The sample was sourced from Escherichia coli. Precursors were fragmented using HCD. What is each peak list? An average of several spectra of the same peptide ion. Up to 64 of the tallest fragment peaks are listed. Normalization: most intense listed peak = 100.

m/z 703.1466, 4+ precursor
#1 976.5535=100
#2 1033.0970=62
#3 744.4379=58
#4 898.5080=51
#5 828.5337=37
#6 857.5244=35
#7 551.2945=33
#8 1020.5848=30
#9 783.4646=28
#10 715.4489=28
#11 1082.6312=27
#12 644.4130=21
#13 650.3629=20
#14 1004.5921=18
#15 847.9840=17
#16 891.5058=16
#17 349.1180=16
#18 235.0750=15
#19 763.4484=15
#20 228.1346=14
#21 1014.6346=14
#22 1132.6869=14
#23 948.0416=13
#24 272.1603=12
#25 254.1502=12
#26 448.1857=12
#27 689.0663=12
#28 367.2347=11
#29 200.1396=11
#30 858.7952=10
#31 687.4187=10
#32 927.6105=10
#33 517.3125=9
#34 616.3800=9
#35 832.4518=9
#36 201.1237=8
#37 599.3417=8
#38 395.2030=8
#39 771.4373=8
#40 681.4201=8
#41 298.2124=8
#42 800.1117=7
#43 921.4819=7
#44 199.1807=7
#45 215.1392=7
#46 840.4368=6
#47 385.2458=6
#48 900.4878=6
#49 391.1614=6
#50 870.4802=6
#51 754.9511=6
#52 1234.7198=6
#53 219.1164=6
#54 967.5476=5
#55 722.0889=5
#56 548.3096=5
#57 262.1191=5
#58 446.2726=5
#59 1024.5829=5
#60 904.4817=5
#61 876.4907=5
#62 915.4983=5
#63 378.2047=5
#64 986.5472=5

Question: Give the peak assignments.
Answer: 395.2030: y3 +GYR, 551.2945: y5 +GV, 650.3629: y6 +V, 763.4484: y7 +L, 891.5058: y8 +Q, 1004.5921: y9 +L, 1132.6869: y10 +K, 681.4201: y12^2 +TK, 754.9511: y13^2 +F, 783.4646: y14^2 +G, 847.9840: y15^2 +E, 898.5080: y16^2 +T, 599.3417: y16^3, 948.0416: y17^2 +V, 976.5535: y18^2 +G, 1033.0970: y19^2 +I, 689.0663: y19^3, 1082.6312: y20^2 +V, 722.0889: y20^3, 800.1117: y22^3 +SM(ox), 298.2124: b3 +ALL, 915.4983: b9, 967.5476: y18-H2O^2, 1024.5829: y19-NH3^2, 200.1396: internal-LN-CO, 201.1237: internal-VT, 228.1346: internal-LN, 235.0750: internal-SM(ox), 349.1180: internal-NSM(ox), 448.1857: internal-NSM(ox)V

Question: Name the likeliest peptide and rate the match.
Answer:
- ALLNSM(ox)VIGVTEGFTKKLQLVGVGYR, 99%

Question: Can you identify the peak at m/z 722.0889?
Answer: The peak at m/z 722.0889 belongs to y20^3, i.e. the last 20 residues (VIGVTEGFTKKLQLVGVGYR), charge 3+.

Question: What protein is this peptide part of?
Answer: Large ribosomal subunit protein uL6 (rplF, P0AG55), residues 70 to 95.